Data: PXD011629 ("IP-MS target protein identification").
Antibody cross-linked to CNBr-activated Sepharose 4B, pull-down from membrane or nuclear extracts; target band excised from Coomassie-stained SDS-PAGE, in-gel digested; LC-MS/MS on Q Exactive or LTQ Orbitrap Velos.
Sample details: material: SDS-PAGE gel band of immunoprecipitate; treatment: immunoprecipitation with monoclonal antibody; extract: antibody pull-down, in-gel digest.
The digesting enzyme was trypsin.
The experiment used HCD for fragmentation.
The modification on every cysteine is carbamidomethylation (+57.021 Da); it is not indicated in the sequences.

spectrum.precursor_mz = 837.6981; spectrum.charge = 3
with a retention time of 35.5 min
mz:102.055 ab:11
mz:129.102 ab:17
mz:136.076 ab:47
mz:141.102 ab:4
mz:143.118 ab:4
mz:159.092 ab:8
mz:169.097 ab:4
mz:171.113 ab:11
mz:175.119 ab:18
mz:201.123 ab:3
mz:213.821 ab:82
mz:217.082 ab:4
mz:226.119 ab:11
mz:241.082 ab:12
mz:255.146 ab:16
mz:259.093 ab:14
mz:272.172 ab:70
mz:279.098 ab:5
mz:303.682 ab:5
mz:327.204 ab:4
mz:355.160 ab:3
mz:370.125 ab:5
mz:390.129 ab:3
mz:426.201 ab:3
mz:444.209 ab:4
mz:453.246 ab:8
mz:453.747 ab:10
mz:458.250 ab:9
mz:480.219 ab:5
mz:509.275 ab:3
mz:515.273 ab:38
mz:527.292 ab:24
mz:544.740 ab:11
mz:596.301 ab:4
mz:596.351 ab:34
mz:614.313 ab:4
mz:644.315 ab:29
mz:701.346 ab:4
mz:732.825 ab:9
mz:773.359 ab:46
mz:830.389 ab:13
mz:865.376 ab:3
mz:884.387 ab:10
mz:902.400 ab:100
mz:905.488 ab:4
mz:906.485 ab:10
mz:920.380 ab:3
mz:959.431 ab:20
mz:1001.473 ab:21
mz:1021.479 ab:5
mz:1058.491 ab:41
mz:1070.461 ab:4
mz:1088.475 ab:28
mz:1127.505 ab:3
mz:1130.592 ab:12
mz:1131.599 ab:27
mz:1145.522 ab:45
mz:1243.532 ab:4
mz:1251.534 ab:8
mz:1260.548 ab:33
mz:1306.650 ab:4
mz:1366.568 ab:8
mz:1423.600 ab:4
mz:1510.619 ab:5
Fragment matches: 102.055 immonium E, 136.076 immonium Y, 141.102 a2, 159.092 immonium W, 169.097 b2, 175.119 y1, 217.082 internal ES, 241.082 internal EE-H2O, 255.146 y2-NH3, 259.093 internal EE, 272.172 y2, 279.098 internal YD, 327.204 internal PTK, 458.250 y3, 480.219 b9++, 509.275 b5-H2O, 515.273 y4, 544.740 b10++, 596.301 b6-H2O, 614.313 b6, 644.315 y5, 701.346 b7, 773.359 y6, 830.389 b8, 884.387 y7-H2O, 902.400 y7, 959.431 b9, 1001.473 y8, 1058.491 y9, 1070.461 b10-H2O, 1088.475 b10, 1127.505 y10-H2O, 1145.522 y10, 1243.532 y11-NH3, 1251.534 b11, 1260.548 y11, 1366.568 b12, 1423.600 y12, 1510.619 b14
Sequence: APTKESSEEEYDSGVEEEGWPR
Probability correct: 99%
Formula: C106H155N27O44 | Error: +0.1 ppm | Backbone bonds with an ion: 17 of 21 | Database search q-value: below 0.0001 | Protein match: ATP-dependent clpX-like chaperone, mitochondrial (CLPX, O76031) | Precursor neutral mass: 2510.072 Da | Order not fixed by the main ion series: A1-P2, T3-S6